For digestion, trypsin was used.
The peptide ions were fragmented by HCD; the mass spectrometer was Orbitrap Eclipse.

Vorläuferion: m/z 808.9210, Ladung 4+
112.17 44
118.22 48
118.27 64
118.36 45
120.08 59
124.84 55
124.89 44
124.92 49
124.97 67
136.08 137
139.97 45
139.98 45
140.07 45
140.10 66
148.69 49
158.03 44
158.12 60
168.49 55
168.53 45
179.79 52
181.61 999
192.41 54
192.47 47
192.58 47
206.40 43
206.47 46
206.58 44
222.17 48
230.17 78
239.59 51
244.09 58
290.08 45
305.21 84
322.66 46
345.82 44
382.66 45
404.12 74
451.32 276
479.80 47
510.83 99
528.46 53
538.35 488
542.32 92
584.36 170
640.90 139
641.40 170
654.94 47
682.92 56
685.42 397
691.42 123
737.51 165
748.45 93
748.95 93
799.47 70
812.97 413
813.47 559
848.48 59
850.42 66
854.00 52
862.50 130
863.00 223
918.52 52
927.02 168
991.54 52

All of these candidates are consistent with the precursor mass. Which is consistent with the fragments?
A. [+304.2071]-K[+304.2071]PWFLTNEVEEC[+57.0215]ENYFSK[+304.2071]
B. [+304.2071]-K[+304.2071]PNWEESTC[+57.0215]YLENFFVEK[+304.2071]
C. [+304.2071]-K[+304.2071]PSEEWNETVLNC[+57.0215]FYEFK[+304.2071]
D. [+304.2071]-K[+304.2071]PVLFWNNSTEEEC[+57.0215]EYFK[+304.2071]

(A)
Matched b and y ions per candidate: 14 for A, 2 for B, 2 for C and 2 for D.

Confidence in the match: 0.99
Peak assignments: 451.32 -> y(1), 538.35 -> y(2), 685.42 -> y(3), 848.48 -> y(4), 737.51 -> b(1), 510.83 -> b(3)^2+, 584.36 -> b(4)^2+, 640.90 -> b(5)^2+, 691.42 -> b(6)^2+, 748.45 -> b(7)^2+, 812.97 -> b(8)^2+, 862.50 -> b(9)^2+, 927.02 -> b(10)^2+, 991.54 -> b(11)^2+, 854.00 -> b(9)-NH3^2+, 244.09 -> int(NE), 290.08 -> int(EC[+57.0215]), 404.12 -> int(C[+57.0215]EN), 120.08 -> immonium F, 136.08 -> immonium Y, 305.21 -> tag ion, 641.40 -> b(5)^2+ iso1, 748.95 -> b(7)^2+ iso1, 813.47 -> b(8)^2+ iso1, 863.00 -> b(9)^2+ iso1